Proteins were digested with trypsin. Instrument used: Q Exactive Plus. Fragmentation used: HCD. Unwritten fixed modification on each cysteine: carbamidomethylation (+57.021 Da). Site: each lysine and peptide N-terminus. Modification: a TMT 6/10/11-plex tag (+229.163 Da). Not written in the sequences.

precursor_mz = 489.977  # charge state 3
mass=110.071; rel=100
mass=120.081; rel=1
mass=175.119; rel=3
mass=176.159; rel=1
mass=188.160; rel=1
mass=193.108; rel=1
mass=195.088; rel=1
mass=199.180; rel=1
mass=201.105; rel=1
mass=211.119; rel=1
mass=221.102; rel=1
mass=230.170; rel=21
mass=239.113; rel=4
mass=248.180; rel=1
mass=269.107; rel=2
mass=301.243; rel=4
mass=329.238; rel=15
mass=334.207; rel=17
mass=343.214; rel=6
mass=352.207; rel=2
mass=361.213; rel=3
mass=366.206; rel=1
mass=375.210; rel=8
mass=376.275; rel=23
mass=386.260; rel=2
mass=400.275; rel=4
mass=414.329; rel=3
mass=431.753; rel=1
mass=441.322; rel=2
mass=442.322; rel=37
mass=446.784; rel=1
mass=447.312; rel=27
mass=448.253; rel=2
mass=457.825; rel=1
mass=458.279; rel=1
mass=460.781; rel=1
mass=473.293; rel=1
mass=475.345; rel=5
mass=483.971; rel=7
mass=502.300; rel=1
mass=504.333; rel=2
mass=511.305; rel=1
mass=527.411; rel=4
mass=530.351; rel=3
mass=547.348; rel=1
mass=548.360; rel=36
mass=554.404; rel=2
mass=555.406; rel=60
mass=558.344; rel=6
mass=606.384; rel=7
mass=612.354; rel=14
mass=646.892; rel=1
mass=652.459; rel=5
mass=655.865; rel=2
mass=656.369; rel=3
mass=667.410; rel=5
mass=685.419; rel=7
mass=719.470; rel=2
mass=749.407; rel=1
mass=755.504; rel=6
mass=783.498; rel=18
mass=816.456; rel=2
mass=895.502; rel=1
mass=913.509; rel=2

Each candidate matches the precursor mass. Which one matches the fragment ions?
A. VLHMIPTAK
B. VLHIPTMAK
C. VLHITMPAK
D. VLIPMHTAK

D fits best. Matched b and y ions by option: 7 for A, 5 for B, 5 for C and 14 for D.

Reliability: 0.99
Fragment matches:
  110.071 H immonium
  211.119 internal-HT-CO
  221.102 internal-HT-H2O
  230.170 whole tag
  239.113 internal-HT
  269.107 internal-MH
  301.243 a1
  329.238 b1
  334.207 y4-H2O++
  343.214 y4++
  376.275 y1
  414.329 a2
  442.322 b2
  447.312 y2
  448.253 y6-H2O++
  460.781 b6++
  483.971 precursor-H2O+++
  502.300 b7-H2O++
  511.305 b7++
  527.411 a3
  530.351 y3-H2O
  548.360 y3
  555.406 b3
  652.459 b4
  667.410 y4-H2O
  685.419 y4
  755.504 a5
  783.498 b5
  816.456 y5
  895.502 y6-H2O
  913.509 y6